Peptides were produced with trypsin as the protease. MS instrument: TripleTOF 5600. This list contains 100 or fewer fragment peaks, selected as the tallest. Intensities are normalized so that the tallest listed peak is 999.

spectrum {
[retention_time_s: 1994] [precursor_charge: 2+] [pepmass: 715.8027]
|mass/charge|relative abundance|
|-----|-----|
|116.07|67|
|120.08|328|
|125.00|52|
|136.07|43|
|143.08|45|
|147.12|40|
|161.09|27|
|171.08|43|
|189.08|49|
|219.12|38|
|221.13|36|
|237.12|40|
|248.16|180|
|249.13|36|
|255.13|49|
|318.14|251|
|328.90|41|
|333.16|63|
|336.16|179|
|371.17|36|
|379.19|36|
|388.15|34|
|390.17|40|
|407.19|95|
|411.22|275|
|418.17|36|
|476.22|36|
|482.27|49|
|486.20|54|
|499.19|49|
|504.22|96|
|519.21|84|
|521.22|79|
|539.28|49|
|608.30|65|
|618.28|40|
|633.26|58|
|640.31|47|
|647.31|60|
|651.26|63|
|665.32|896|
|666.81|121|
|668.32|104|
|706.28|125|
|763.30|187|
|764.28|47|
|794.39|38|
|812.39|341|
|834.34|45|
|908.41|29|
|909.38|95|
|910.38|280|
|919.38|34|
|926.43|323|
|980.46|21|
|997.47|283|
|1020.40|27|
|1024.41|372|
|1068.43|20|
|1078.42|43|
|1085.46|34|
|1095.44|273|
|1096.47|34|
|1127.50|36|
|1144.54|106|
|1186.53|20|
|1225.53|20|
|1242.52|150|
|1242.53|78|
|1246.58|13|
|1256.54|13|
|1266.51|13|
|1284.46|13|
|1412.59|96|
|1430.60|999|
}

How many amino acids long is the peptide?
Length: 13 residues.

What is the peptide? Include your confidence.
#1 STFANFGS(ph)GAYTK	99%

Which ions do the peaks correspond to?
y1+ 147.12, y2+ 248.16, y3+ 411.22, y4+ 482.27, y5+ 539.28, y6+ 706.28, y7+ 763.30, y8+ 910.38, y9+ 1024.41, y10+ 1095.44, y11+ 1242.52, b2+ 189.08, b3+ 336.16, b4+ 407.19, b6+ 668.32, b10+ 1020.40, y6-H3PO4+ 608.30, y7-H3PO4+ 665.32, y7-H3PO4++ 333.16, y8-H3PO4+ 812.39, y9-H3PO4+ 926.43, y10-H3PO4+ 997.47, y10-NH3+ 1078.42, y11-H3PO4+ 1144.54, b2-H2O+ 171.08, b3-H2O+ 318.14, b5-NH3+ 504.22, b11-H3PO4+ 1085.46, b12-H3PO4+ 1186.53, b12-H2O+ 1266.51, a2+ 161.09, a6+ 640.31, prec-H3PO4++ 666.81, prec+ 1430.60, int. TF-CO 221.13, int. TF 249.13, imm F 120.08

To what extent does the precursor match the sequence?
The expected m/z is 715.8030, making the error -0.5 ppm.

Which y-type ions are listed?
y1, y2, y3, y4, y5, y6, y7, y8, y9, y10 and y11.

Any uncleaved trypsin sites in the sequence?
No missed cleavages.